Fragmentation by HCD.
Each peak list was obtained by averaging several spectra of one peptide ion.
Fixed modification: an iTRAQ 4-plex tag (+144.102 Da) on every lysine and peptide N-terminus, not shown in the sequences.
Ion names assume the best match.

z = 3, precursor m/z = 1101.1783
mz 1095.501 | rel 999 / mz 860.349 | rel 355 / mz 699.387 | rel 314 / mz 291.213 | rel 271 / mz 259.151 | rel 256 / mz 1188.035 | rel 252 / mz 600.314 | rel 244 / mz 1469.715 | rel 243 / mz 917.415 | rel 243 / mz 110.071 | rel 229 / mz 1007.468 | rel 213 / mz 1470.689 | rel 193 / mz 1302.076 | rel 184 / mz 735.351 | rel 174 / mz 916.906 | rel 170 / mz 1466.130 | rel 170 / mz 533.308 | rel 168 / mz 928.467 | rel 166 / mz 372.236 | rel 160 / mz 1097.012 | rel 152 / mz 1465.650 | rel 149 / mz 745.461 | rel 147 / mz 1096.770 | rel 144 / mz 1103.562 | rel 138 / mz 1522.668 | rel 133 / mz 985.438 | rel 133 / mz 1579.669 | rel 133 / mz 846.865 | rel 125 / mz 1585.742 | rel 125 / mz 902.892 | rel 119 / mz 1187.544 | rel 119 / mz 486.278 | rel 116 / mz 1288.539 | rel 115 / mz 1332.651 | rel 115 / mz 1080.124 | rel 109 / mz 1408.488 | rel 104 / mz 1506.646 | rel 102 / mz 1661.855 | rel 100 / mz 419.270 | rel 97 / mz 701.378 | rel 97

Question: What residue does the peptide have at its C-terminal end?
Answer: K, that is, lysine.

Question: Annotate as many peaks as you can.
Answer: y_1+ at 291.21, y_2+ at 419.27, y_3+ at 533.31, y_5+ at 745.46, y_8+ at 1103.56, y_10+ at 1332.65, y_11+ at 1469.72, y_11++ at 735.35, y_15++ at 1007.47, y_18++ at 1187.54, y_20++ at 1302.08, y_23++ at 1465.65, b_1+ at 259.15, b_2+ at 372.24, b_3+ at 486.28, b_4+ at 600.31, b_5+ at 699.39, b_7+ at 928.47, b_10+ at 1288.54, b_13++ at 860.35, b_14++ at 916.91, b_15++ at 985.44, precursor-NH3+++ at 1095.50, imm(H) at 110.07, b_14++ isotope at 917.42, y_18++ isotope at 1188.04, y_23++ isotope at 1466.13

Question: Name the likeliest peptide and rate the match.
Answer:
1. NINNVNDMNDMYHIHNDENDVINQK [near certain]

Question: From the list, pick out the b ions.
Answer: b1, b2, b3, b4, b5, b7, b10, b13, b14 and b15.

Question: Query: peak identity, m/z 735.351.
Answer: Peak at m/z 735.351, assigned y_11++: the last 11 residues (HNDENDVINQK), charge 2+.

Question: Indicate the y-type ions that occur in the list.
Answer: y1, y2, y3, y5, y8, y10, y11, y15, y18, y20 and y23.